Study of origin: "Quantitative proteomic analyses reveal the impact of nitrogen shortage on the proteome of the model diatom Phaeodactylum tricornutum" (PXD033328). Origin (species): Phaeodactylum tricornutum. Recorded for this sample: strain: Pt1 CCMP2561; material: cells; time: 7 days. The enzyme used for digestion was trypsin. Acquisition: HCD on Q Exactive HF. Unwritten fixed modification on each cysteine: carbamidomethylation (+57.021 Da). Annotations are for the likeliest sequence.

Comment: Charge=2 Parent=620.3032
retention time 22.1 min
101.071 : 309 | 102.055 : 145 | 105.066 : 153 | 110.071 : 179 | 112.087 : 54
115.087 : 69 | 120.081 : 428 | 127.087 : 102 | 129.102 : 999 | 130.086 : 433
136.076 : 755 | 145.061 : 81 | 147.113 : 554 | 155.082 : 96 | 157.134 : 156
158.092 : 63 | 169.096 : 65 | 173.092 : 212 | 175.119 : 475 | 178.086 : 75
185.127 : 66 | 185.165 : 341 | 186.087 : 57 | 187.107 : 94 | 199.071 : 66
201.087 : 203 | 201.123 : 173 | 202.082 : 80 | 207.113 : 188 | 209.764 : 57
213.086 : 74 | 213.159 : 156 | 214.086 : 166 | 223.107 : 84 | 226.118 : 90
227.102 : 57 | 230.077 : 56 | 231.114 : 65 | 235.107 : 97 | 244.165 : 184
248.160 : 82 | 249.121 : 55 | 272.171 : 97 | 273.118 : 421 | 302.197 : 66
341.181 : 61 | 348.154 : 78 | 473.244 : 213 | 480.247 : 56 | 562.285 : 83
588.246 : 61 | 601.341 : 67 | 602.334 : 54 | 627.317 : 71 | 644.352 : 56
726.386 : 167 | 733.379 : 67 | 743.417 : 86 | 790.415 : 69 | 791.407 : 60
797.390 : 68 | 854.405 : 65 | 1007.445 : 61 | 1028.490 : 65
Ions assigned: y1 = 147.113 | y7 = 797.390 | y8 = 854.405 | b2 = 145.061 | b3 = 273.118 | y1-H2O = 129.102 | y1-NH3 = 130.086 | y4-CH4SO = 480.247 | internal-PGVS = 341.181 | Imm-Q = 101.071 | Imm-Y = 136.076
Assignment: SGQLGPGVSYM[Oxidation]K
ID confidence: 85%
PTMs: oxidation on M11
Chemical formula: C53H86N14O18S
Calculated monoisotopic mass: 1238.5965 Da
Share of listed intensity explained: 38%
Backbone bonds with an ion: 5 of 11
Organism: Phaeodactylum tricornutum
Observed mass: 1238.592 Da
Order taken from the database: S1-G2, P6-M11